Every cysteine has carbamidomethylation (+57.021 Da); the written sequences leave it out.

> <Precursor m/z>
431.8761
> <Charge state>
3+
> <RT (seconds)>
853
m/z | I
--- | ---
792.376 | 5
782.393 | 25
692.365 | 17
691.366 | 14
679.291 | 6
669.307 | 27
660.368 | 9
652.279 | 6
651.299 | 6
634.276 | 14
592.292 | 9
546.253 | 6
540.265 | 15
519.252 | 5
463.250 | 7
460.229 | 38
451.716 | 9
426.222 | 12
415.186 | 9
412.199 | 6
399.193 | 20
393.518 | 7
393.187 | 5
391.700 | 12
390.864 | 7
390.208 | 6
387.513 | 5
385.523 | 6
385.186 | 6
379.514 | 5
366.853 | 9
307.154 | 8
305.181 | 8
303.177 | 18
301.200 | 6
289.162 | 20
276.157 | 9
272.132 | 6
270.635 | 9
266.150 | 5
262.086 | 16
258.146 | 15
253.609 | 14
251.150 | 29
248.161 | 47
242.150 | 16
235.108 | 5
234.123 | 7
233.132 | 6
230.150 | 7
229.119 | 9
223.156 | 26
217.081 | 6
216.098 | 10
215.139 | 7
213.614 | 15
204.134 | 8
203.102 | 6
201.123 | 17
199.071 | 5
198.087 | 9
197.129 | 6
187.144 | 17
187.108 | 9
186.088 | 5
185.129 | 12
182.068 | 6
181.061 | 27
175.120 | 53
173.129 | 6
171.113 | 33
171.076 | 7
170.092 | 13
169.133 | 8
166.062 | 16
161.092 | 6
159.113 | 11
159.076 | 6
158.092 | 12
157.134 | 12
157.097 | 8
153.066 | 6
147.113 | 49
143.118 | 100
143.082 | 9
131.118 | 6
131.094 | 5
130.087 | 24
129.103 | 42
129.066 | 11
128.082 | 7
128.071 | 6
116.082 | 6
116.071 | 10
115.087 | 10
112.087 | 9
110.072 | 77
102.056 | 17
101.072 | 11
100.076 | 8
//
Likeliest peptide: NM[+15.9949]IHIENHNR
Confidence: confident, 99%
Runners-up: none close
Molecular formula: C52H84N20O17S
Error: +1.6 ppm
Bonds covered: 8 of 9
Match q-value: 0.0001
Protein: Cathepsin L-like (cpl-1, O45734)
Protein positions: 58-67
Taxon: Caenorhabditis elegans
Measured neutral mass: 1292.606 Da
Order not fixed by the main ion series: N1-M2
Fragment annotation:
175.120: y1
289.162: y2
426.222: y3
213.614: y3(2+)
540.265: y4
270.635: y4(2+)
669.307: y5
782.393: y6
391.700: y6(2+)
460.229: y7(2+)
307.154: y7(3+)
262.086: b2
158.092: y1-17
651.299: y5-18
652.279: y5-17
451.716: y7-17(2+)
198.087: b2-64
102.056: imm E
110.072: imm H
112.087: imm R-17

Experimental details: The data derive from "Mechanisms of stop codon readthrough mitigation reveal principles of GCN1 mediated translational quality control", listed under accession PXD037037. The study covers Caenorhabditis elegans and Homo sapiens. The protease here was trypsin. The spectra come from Q Exactive HF, and fragmentation was by HCD.